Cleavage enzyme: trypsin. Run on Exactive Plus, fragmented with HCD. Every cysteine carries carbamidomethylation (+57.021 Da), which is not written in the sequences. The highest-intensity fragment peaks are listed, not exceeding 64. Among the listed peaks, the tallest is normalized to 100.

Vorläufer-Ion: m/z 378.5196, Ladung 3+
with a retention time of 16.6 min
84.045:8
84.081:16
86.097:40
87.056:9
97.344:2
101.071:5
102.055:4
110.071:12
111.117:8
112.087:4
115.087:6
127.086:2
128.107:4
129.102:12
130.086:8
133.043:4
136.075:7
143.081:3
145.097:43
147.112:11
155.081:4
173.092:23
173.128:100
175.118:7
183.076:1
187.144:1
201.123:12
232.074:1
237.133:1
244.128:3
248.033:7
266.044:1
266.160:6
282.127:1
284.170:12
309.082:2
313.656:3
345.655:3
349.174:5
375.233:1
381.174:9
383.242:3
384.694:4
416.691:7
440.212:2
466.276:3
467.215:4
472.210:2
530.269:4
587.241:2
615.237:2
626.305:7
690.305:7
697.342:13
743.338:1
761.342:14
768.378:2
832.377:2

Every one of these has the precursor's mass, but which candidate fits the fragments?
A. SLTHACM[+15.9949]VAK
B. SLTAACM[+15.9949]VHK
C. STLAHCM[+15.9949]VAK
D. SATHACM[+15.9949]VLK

B - SLTAACM[+15.9949]VHK. Ion types: b and y; matched: 5 for A, 12 for B, 5 for C and 1 for D.

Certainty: 99%
Annotation:
ion	m/z
immonium K-17	84.081
immonium L/I	86.097
immonium H	110.071
int AA-28	115.087
y1-18	129.102
y1-17	130.086
immonium C(cam)	133.043
int AA	143.081
int TA-28	145.097
y1	147.112
int TA-18	155.081
int TA	173.092
a2	173.128
b2	201.123
int AC	232.074
int VH	237.133
int TAA	244.128
y2-18	266.160
y2	284.170
y5-64^2	313.656
y5^2	345.655
y6-64^2	349.174
y6^2	381.174
y3	383.242
y7-64^2	384.694
y7^2	416.691
y4-64	466.276
y8^2	467.215
y4	530.269
y5-64	626.305
y5	690.305
y6-64	697.342
y6	761.342
y7-64	768.378
y7	832.377